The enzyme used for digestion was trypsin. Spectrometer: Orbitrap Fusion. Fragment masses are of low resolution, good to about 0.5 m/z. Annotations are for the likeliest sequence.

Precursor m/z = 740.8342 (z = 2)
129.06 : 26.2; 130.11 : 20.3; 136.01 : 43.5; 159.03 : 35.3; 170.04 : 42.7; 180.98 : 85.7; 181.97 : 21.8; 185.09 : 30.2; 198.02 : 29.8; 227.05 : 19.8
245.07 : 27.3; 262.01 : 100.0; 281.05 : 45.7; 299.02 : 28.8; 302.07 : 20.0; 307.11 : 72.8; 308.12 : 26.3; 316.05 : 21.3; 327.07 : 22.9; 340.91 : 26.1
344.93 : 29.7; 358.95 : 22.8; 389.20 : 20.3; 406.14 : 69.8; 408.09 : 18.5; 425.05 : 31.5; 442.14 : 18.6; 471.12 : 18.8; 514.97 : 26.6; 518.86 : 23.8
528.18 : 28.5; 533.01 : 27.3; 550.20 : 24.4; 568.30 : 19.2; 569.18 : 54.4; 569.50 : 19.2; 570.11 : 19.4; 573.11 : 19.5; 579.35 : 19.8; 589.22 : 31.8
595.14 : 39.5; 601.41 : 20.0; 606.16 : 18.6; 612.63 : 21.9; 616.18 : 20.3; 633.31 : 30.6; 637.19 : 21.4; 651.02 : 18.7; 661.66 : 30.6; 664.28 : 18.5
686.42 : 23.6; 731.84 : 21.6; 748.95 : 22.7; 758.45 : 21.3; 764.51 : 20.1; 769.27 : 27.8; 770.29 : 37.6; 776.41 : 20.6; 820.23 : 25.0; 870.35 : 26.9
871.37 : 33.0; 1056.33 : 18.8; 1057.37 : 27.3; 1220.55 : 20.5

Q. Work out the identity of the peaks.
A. 307.11 = y2, 406.14 = y3, 569.18 = y4, 769.27 = y6, 870.35 = y7, 1056.33 = y8, 262.01 = b2, 425.05 = b3, 129.06 = y1-H2O, 389.20 = y3-NH3, 664.28 = y5-H2O, 245.07 = b2-NH3, 408.09 = b3-NH3, 1057.37 = b8-H2O, 731.84 = prec-H2O++, 136.01 = imm Y, 159.03 = imm W

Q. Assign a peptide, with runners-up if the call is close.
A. NM(+15.99)YWTSLYVC(+57.02)K [secure]

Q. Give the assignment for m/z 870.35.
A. That peak, m/z 870.35, is y7: the last 7 residues (TSLYVCK), charge 1+.

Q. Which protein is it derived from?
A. Phycobiliprotein ApcE (Tery_2210, Q112Y5), residues 607 to 617; number of other genes with the same peptide: 1.

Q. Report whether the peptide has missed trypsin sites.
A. No site was missed.